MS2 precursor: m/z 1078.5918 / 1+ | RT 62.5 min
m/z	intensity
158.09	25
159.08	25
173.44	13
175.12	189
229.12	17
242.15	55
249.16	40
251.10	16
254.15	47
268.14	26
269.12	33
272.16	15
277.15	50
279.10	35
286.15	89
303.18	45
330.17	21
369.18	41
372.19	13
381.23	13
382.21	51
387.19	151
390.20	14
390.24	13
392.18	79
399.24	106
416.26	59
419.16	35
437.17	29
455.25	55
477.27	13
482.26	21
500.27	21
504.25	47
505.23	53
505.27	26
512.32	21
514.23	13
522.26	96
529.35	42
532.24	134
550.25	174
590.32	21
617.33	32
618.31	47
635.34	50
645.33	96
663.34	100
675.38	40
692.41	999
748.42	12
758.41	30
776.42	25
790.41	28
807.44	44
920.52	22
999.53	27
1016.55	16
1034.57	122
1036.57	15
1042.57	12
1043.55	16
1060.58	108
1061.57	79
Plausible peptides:
  GTLDYILQR, 0.99
Chemical formula: C48H79N13O15
Bond coverage: 7 of 8
Taxon: Homo sapiens
Precursor neutral mass: 1077.585 Da
Residues whose order the peaks leave open: G1-T2
Peak assignments:
| m/z | ion |
|---|---|
| 692.41 | y5 |
| 175.12 | y1 |
| 550.25 | b5 |
| 387.19 | b4 |
| 532.24 | b5-H2O |
| 1060.58 | p-H2O |
| 663.34 | b6 |
| 645.33 | b6-H2O |
| 522.26 | a5 |
| 1061.57 | p-NH3 |
| 392.18 | LDY internal |
| 416.26 | y3 |
| 242.15 | LQ internal |
| 635.34 | a6 |
| 277.15 | YI internal |
| 303.18 | y2 |
| 807.44 | y6 |
| 529.35 | y4 |
| 369.18 | b4-H2O |
| 675.38 | y5-NH3 |
| 249.16 | YI-CO internal |
| 279.10 | DY internal |
| 758.41 | b7-H2O |
| 790.41 | y6-NH3 |
| 505.27 | LDYI internal |
| 159.08 | b2 |
| 776.42 | b7 |
| 920.52 | y7 |
| 330.17 | TLD internal |
| 512.32 | y4-NH3 |
| 229.12 | LD internal |
| 251.10 | DY-CO internal |
| 272.16 | b3 |
| 390.24 | YIL internal |
| 748.42 | a7 |

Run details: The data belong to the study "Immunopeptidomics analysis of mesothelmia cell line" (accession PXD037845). Sample source (organism): Homo sapiens. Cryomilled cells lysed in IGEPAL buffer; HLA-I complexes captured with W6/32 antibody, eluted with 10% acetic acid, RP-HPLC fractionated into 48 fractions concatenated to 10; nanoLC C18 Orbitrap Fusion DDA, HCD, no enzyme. No digest: the peptides were measured without adding a protease. Data acquired on Orbitrap Fusion.